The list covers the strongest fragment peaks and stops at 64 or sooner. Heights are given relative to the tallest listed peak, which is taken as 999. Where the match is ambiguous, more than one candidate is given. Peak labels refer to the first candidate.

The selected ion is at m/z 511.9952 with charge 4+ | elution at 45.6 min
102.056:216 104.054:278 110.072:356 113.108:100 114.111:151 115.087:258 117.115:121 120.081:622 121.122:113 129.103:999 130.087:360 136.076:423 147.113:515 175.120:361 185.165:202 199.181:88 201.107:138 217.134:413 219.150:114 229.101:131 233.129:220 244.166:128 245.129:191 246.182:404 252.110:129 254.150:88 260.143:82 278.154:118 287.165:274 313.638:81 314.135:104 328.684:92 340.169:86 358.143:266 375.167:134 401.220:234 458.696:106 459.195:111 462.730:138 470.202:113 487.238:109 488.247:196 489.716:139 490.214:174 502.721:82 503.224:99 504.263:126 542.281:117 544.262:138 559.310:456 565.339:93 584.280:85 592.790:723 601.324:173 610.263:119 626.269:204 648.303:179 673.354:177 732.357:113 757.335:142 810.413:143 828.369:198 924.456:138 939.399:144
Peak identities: y1 = 147.113 | y2 = 246.182 | y5 = 559.310 | y6 = 673.354 | y7 = 810.413 | y8 = 924.456 | y8 2+ = 462.730 | y9 2+ = 544.262 | y10 2+ = 592.790 | b2 = 260.143 | b4 = 504.263 | b5 = 601.324 | b6 = 732.357 | y1-H2O = 129.103 | y1-NH3 = 130.087 | y5-NH3 = 542.281 | y11-H2O 2+ = 648.303 | b3-NH3 = 340.169 | b4-NH3 = 487.238 | int PM-CO = 201.107 | int PF-CO = 217.134 | int PM = 229.101 | int PF = 245.129 | int NH = 252.110 | int PSE = 314.135 | int PME = 358.143 | int PYN = 375.167 | int PYNHN = 626.269 | imm(E) = 102.056 | imm(M) = 104.054 | imm(H) = 110.072 | imm(F) = 120.081 | imm(Y) = 136.076
Top hit: MKPFPMEPYNHNPSEVK
Confidence in the match: 99%
Modified residues: none
Chemical formula: C92H137N23O26S2
Monoisotopic mass: 2043.9547 Da
Precursor mass error: -1.4 ppm
Backbone bonds with an ion: 12 of 16
Protein match: Nonsense-mediated mRNA decay factor SMG7 (SMG7, Q92540)
Residues: 849-865
Residues whose order the peaks leave open: M1-K2, P3-F4, P13-E15

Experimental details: Organism: Homo sapiens. The sample: material: kidney tissue; method: LC-MS/MS, Q Exactive HF. Enzyme: trypsin. Fragmentation method: HCD.